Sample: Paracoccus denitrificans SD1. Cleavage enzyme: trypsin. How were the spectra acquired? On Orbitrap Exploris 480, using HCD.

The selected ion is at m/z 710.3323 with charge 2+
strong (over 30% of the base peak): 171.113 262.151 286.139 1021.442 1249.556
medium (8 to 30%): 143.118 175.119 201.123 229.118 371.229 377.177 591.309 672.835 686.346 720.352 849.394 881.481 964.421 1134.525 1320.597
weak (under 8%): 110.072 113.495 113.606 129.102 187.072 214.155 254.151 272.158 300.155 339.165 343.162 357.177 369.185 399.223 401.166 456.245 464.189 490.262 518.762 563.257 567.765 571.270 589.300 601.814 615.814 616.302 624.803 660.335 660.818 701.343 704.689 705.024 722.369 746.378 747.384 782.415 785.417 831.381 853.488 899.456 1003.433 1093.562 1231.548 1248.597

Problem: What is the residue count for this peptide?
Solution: Its length is 13 residues.

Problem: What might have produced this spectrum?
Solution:
1. VADLGDEETLDSR (near certain, 99%)

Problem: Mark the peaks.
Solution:
* 143.118 = a2
* 171.113 = b2
* 175.119 = y1
* 187.072 = internal-AD
* 201.123 = internal-DL-CO
* 229.118 = internal-DL
* 262.151 = y2
* 286.139 = b3
* 300.155 = internal-ADL
* 357.177 = internal-ADLG
* 371.229 = a4
* 377.177 = y3
* 399.223 = b4
* 401.166 = internal-DLGD
* 456.245 = b5
* 490.262 = y4
* 567.765 = y10++
* 571.270 = b6
* 591.309 = y5
* 720.352 = y6
* 831.381 = y7-H2O
* 849.394 = y7
* 964.421 = y8
* 1003.433 = y9-H2O
* 1021.442 = y9
* 1134.525 = y10
* 1231.548 = y11-H2O
* 1249.556 = y11
* 1320.597 = y12
Looks chimeric with: RPDQTIAVPDHNVPTTPDR (3+, m/z 710.36): b3 369.185, y6 686.346, b7 782.415, y7 785.417, b8 881.481, y8 899.456, b10 1093.562, y11 1248.597